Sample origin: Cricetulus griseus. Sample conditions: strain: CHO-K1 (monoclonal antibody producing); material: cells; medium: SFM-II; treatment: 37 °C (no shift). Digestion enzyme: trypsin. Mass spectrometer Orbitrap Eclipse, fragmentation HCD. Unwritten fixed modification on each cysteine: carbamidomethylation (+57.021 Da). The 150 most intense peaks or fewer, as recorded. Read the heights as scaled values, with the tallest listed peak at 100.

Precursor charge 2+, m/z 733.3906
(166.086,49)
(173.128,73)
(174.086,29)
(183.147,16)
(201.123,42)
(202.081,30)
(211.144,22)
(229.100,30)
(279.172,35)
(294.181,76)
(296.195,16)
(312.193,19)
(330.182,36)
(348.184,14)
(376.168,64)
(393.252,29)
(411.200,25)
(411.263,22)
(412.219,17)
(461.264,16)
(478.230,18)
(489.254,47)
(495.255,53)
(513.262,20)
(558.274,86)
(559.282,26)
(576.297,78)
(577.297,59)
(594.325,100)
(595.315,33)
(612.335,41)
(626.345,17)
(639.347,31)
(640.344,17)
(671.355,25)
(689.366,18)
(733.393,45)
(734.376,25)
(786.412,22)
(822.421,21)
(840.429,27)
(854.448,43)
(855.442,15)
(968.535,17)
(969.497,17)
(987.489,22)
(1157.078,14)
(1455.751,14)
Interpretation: NSPLTVPMFLSLF [99%]
PTMs: none
Elemental formula: C70H108N14O18S
Theoretical neutral mass: 1464.7687 Da
Intensity explained: 52%
Backbone bonds with an ion: 8 of 12
Neutral mass: 1464.767 Da
Cleavage: one end was not made by the enzyme
Order not fixed by the main ion series: N1-S2, P3-L4, P7-M8, L10-S11
Peak annotations:
y1: 166.086
a2: 174.086
b2: 202.081
y2: 279.172
int(PLT-H2O): 294.181
int(PLT): 312.193
int(PMF): 376.168
int(PLTV): 411.263
b4: 412.219
int(PMFL): 489.254
b5-H2O: 495.255
b5: 513.262
b6-H2O: 594.325
b6-NH3: 595.315
b6: 612.335
y5: 626.345
int(PMFLSL): 689.366
prec(2+): 733.393
b8-H2O: 822.421
b8: 840.429
y7: 854.448
b9-H2O: 969.497
b9: 987.489